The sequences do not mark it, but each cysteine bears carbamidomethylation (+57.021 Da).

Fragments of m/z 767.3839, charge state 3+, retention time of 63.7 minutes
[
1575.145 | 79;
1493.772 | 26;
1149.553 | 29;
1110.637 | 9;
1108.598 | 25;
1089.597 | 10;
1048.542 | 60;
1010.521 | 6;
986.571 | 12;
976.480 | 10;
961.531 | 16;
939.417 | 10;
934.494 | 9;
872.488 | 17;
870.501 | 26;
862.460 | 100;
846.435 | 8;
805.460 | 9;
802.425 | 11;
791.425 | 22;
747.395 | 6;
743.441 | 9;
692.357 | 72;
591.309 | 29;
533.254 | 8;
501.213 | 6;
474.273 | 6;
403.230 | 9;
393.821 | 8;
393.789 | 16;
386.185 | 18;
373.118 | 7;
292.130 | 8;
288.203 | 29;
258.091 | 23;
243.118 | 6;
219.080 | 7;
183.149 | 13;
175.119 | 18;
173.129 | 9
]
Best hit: GVMSGFIDPCKFVAVTSTNAAK
Confidence in the match: probable, 90%
Modified residues: only the fixed ones
Calculated monoisotopic mass: 2299.1341 Da
Source protein: dihydropyrimidinase (G4VES1)
Location: 375-396
Measured neutral mass: 2299.130 Da
Annotated peaks: 862.46 y9, 591.31 y6, 1493.77 y14, 1108.60 y11, 791.43 y8, 386.19 internal-PCK, 961.53 y10, 403.23 y4, 292.13 internal-SGF, 533.25 internal-PCKF, 373.12 internal-DPC, 747.40 y14^2+, 501.21 internal-DPCK

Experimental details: Species: Schistosoma mansoni. Sample details: material: esophageal fragment; time: adult, 45 days after mouse infection. Protease used: trypsin.